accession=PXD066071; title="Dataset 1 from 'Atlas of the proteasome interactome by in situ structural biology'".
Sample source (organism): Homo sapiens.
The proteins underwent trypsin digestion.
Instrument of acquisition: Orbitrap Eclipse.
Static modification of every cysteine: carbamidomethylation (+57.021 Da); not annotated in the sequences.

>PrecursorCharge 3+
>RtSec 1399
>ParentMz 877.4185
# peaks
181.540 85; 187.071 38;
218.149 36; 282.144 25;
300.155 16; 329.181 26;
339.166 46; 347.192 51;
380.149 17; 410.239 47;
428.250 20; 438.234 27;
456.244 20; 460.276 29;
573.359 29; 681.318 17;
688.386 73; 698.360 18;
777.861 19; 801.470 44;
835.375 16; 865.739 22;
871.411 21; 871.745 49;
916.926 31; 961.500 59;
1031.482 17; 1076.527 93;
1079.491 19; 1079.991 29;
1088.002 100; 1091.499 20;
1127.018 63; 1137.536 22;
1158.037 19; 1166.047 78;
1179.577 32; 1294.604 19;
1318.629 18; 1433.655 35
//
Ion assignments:
y2 218.149
y3 347.192
y4 460.276
y5 573.359
y6 688.386
y7 801.470
y8 961.500
y9 1076.527
y11 1318.629
y12 1433.655
y15 2+ 916.926
y18 2+ 1088.002
y19 2+ 1137.536
y20 2+ 1166.047
b2 187.071
b3 300.155
b5 456.244
b14 2+ 777.861
b15 2+ 835.375
y3-H2O 329.181
y18-NH3 2+ 1079.491
b3-H2O 282.144
b4-H2O 339.166
b5-H2O 438.234
b7-H2O 681.318
b11-H2O 1179.577
b12-H2O 1294.604
a5 428.250
prec-H2O 3+ 871.411
prec-NH3 3+ 871.745
y18-NH3 2+ iso1 1079.991
Rank 1: EGLGVNEVHYVDNQDCIDLIEAK [99%]
Chemical formula: C112H176N30O41S
Source protein: Unconventional myosin-VI (MYO6, Q9UM54)
Location: 499-521
Taxon: Homo sapiens
Order taken from the database: E1-G2, N6-V8, H9-V11, N13-Q14, A22-K23